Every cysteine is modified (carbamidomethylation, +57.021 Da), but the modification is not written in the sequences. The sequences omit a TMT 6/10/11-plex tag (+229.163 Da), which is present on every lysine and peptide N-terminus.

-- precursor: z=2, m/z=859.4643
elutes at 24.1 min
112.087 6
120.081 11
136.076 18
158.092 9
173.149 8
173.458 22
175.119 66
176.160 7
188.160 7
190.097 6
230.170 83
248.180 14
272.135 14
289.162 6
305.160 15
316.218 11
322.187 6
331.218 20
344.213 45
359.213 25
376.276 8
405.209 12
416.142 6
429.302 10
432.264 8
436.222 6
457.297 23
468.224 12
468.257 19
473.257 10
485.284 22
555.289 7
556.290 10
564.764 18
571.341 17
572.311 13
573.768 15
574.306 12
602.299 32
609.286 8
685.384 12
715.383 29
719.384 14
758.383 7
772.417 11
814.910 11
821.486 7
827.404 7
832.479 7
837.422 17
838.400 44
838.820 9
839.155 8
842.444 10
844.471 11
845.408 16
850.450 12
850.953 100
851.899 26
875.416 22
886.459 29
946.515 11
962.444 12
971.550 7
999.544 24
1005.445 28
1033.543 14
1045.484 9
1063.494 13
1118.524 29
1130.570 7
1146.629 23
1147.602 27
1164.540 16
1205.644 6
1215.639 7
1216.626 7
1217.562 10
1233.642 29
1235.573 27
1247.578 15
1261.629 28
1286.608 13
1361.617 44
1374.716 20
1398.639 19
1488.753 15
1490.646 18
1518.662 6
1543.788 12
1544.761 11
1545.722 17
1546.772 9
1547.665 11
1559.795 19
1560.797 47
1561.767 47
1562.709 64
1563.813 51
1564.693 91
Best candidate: NLNNSNLFSPVNR
How sure: 99%
Elemental formula: C71[13C]4H121N22[15N]O23
Theoretical neutral mass: 1716.9110 Da
Matched intensity: 35%
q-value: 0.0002
Organism: Homo sapiens
Measured neutral mass: 1716.914 Da
Marked peaks: 112.087 R-NH3 immonium; 120.081 F immonium; 158.092 y1-NH3; 175.119 y1; 230.170 whole tag; 272.135 y2-NH3; 289.162 y2; 316.218 a1; 344.213 b1; 429.302 a2; 457.297 b2; 468.257 y4-NH3; 485.284 y4; 555.289 y5-NH3; 571.341 b3; 572.311 y5; 685.384 b4; 719.384 y6; 772.417 b5; 850.953 parent-NH3 2+; 886.459 b6; 946.515 y8; 971.550 a7; 999.544 b7; 1033.543 y9; 1130.570 y10-NH3; 1205.644 a9; 1215.639 b9-H2O; 1216.626 b9-NH3; 1233.642 b9; 1261.629 y11; 1374.716 y12

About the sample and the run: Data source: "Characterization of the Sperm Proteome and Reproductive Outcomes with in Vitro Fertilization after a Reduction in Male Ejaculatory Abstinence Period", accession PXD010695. organism=Homo sapiens. The digesting enzyme was trypsin. Note that the data were acquired on Orbitrap Fusion with HCD fragmentation.